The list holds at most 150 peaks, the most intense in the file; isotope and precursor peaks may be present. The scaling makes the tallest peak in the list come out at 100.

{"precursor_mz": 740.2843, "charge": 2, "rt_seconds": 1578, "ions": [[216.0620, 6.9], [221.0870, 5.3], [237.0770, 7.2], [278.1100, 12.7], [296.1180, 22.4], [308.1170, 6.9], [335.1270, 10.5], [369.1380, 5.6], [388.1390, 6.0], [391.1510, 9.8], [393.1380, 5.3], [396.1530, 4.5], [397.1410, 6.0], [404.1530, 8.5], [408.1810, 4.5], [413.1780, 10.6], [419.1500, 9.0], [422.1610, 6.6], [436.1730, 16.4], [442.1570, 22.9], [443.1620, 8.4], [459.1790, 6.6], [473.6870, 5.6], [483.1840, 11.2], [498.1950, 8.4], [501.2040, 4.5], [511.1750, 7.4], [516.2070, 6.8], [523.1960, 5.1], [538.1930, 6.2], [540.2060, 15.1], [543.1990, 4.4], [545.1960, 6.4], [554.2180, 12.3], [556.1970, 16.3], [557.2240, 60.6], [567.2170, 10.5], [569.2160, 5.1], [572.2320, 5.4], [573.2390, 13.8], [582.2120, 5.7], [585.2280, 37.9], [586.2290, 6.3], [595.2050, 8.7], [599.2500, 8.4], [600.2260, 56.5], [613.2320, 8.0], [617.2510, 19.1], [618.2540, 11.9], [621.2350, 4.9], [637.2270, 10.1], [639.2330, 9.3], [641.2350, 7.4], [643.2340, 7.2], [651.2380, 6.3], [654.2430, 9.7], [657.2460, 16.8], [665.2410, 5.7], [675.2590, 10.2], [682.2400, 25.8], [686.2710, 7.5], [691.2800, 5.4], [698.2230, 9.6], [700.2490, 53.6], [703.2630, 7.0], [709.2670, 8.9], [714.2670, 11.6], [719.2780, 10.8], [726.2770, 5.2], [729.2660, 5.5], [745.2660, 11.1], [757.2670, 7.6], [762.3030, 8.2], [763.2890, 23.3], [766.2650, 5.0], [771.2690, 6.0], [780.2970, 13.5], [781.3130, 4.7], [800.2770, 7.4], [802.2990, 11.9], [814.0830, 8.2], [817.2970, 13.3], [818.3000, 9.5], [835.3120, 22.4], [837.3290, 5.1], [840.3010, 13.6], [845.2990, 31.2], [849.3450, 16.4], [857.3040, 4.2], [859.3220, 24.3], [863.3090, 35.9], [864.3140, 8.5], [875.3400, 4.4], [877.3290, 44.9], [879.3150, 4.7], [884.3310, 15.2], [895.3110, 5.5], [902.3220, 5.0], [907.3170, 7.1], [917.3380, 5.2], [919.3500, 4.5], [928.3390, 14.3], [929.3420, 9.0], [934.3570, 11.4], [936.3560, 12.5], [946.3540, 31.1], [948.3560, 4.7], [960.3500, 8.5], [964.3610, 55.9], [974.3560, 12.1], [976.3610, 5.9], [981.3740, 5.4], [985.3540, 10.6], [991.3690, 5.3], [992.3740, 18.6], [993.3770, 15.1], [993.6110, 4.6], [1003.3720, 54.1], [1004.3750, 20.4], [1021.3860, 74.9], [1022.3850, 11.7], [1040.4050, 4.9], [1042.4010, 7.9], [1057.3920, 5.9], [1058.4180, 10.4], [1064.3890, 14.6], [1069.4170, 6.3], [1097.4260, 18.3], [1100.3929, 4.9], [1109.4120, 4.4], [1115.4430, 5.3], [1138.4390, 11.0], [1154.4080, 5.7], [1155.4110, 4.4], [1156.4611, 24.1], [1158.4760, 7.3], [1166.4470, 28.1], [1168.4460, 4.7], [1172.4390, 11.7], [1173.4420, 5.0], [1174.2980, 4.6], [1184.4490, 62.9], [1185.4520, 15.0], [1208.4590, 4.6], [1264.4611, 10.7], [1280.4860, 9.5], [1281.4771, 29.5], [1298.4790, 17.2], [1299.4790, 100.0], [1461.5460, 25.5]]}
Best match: SGYGGYDYTGYNY
Posterior probability: 99%
Could also be: none
Modified residues: none | Theoretical neutral mass: 1478.5626 Da | Precursor error: -5.8 ppm | Matched intensity: 56% | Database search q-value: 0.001 | Precursor neutral mass: 1478.554 Da
Explained peaks: internal-GY 221.0870, y2-H2O+ 278.1100, y2+ 296.1180, b3+ 308.1170, internal-GYN 335.1270, internal-GGYD 393.1380, b5-H2O+ 404.1530, b5+ 422.1610, internal-TGYN 436.1730, y3-NH3+ 442.1570, y3-NH3+ isotope 443.1620, y3+ 459.1790, y4-H2O+ 498.1950, y4+ 516.2070, internal-YDYT 543.1990, a6+ 557.2240, b6-H2O+ 567.2170, b6+ 585.2280, b6+ isotope 586.2290, y5-H2O+ 599.2500, y5-NH3+ 600.2260, y5+ 617.2510, y5+ isotope 618.2540, b7-H2O+ 682.2400, b7+ 700.2490, y6-H2O+ 762.3030, y6-NH3+ 763.2890, y6+ 780.2970, y6+ isotope 781.3130, a8+ 835.3120, b8-H2O+ 845.2990, b8+ 863.3090, b8+ isotope 864.3140, y7-H2O+ 877.3290, y7+ 895.3110, a9+ 936.3560, b9-H2O+ 946.3540, b9+ 964.3610, a10+ 993.3770, b10-H2O+ 1003.3720, b10-H2O+ isotope 1004.3750, b10+ 1021.3860, b10+ isotope 1022.3850, y8-H2O+ 1040.4050, y8+ 1058.4180, y9-H2O+ 1097.4260, y9+ 1115.4430, y10-H2O+ 1154.4080, y10-H2O+ isotope 1155.4110, b11-H2O+ 1166.4470, y10+ 1172.4390, y10+ isotope 1173.4420, b11+ 1184.4490, b11+ isotope 1185.4520, b12-H2O+ 1280.4860, b12-NH3+ 1281.4771, b12+ 1298.4790

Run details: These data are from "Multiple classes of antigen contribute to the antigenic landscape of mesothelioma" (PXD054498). Source organism: Homo sapiens. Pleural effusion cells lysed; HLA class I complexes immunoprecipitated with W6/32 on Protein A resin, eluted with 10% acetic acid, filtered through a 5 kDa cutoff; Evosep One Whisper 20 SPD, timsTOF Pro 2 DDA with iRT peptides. Sample conditions: material: pleural effusion cells; clinical group: epithelioid malignant pleural mesothelioma; extract: HLA class I peptides (W6/32 immunoprecipitation). Keep in mind that nobody digested this sample with a protease before measuring it. For these measurements the instrument was Bruker Daltonics timsTOF series.